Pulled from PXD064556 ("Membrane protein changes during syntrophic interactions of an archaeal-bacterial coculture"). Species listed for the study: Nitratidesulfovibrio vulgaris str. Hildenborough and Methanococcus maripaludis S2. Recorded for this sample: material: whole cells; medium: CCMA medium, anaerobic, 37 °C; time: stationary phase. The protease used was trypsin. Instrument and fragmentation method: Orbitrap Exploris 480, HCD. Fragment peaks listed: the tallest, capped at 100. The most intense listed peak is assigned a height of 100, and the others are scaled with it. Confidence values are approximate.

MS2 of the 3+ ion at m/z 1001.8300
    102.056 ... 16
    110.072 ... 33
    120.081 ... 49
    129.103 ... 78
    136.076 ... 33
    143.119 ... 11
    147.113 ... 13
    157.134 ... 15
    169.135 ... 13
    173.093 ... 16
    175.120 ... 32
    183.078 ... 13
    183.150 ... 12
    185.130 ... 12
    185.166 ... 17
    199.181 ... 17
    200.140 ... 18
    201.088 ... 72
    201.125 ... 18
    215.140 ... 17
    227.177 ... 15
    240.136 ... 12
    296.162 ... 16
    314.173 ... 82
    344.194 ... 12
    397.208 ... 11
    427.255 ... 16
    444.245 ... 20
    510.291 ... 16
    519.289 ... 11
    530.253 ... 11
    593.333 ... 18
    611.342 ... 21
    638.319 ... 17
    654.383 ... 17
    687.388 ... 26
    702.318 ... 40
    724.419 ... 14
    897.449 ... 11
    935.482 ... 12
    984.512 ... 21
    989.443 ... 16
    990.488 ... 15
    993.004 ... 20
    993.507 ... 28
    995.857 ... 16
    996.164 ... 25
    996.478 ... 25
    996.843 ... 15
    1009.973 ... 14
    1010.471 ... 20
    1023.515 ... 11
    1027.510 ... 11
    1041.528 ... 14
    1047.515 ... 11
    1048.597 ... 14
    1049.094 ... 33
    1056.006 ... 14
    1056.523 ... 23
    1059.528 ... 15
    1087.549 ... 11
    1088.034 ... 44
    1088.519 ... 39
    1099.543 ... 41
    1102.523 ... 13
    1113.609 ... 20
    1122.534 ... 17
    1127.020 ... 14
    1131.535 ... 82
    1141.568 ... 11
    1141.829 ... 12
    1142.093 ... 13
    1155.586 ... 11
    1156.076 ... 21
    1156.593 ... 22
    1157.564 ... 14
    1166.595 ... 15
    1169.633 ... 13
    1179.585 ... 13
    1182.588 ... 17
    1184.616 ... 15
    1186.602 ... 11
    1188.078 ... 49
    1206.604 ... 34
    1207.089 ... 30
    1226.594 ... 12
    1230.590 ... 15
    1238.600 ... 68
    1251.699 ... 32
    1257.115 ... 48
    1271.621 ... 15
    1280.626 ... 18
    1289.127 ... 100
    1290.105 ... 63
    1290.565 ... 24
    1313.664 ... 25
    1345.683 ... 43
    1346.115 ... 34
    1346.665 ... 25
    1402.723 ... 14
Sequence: EALLTTLSGVVEREQGSMITADHWGM(ox)R
Confidence: probable, 90%
Lower-ranked matches: nothing close
Monoisotopic mass: 3002.4590 Da; Intensity explained: 43%; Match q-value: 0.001; Source protein: Small ribosomal subunit protein bS6 (rpsF, Q72DH3); Protein's organism: Nitratidesulfovibrio vulgaris; Measured neutral mass: 3002.468 Da; Order taken from the database: E1-A2, G9-V10, V11-M18, T20-D22, H23-M26
Peak annotations:
102.056 → a1
110.072 → immonium H
173.093 → a2
175.120 → y1
183.078 → b2-H2O
201.088 → b2
296.162 → b3-H2O
314.173 → b3
427.255 → b4
510.291 → b5-H2O
611.342 → b6-H2O
638.319 → y5-CH4SO
702.318 → y5
724.419 → b7-H2O
897.449 → y24³⁺
989.443 → y8
996.164 → p-NH3³⁺
1009.973 → y17²⁺
1010.471 → y17²⁺ isotope
1088.034 → y19²⁺
1102.523 → y9
1122.534 → y20-H2O²⁺
1131.535 → y20²⁺
1156.076 → y21-CH4SO²⁺
1179.585 → y21-NH3²⁺
1188.078 → y21²⁺
1206.604 → y22-CH4SO²⁺
1238.600 → y22²⁺
1280.626 → y23-NH3²⁺
1289.127 → y23²⁺
1313.664 → y24-CH4SO²⁺
1345.683 → y24²⁺